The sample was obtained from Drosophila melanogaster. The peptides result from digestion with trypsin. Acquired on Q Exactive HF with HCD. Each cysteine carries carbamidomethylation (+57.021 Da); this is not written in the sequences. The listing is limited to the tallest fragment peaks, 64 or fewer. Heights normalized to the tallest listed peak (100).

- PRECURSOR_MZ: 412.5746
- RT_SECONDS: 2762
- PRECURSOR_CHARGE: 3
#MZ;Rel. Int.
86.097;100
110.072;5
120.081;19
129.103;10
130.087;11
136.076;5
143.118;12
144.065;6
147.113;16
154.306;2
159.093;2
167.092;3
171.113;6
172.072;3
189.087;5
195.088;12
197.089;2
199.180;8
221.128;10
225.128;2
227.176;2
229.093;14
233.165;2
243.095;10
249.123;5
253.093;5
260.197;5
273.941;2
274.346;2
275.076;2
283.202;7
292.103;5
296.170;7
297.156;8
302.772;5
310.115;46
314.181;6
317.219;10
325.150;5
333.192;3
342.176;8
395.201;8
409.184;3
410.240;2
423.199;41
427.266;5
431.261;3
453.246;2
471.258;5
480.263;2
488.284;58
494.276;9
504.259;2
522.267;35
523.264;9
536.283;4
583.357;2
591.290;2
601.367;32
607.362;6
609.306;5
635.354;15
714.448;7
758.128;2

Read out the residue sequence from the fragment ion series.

Converting the precursor at m/z 412.5746 (3+) to neutral mass gives 1234.702 Da.

y ions read from the C-terminal end; the starting point is water plus a proton (19.018):
y1 147.113: +128.095 = K
y2 260.197: +113.084 = L/I
y3 317.219: +57.022 = G
y4 431.261: +114.042 = N
y5 488.284: +57.023 = G
y6 601.367: +113.083 = L/I
y7 714.448: +113.081 = L/I
Between the last y ion and the whole peptide (MH+): 521.26 = a stretch that the mass alone does not identify

Take a proton (1.007) as the start and read the b series from the N-terminus:
b2 195.088: +194.081 = a gap consistent with G + H
b3 310.115: +115.027 = D
b4 423.199: +113.084 = L/I
b5 522.267: +99.068 = V
b6 635.354: +113.087 = L/I

These steps get as far as (194.081 Da)DLVLLGNGLK, leaving the gaps open. L is written for L/I.

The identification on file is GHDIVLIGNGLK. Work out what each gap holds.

- GH: calculated 194.080, observed 194.081
Total: 1234.703 Da calculated, 1234.702 Da from the precursor.

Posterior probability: 0.99
Peak annotations: 86.097: imm(L/I) | 110.072: imm(H) | 129.103: y1-H2O | 130.087: y1-NH3 | 143.118: int(IG-CO) | 147.113: y1 | 167.092: a2 | 171.113: int(IG) | 172.072: int(GN) | 195.088: b2 | 199.180: int(LI-CO) | 227.176: int(LI) | 229.093: int(GNG) | 253.093: int(HD) | 260.197: y2 | 292.103: b3-H2O | 310.115: b3 | 317.219: y3 | 342.176: int(IGNG) | 395.201: a4 | 423.199: b4 | 431.261: y4 | 471.258: y5-NH3 | 488.284: y5 | 494.276: a5 | 504.259: b5-H2O | 522.267: b5 | 601.367: y6 | 635.354: b6 | 714.448: y7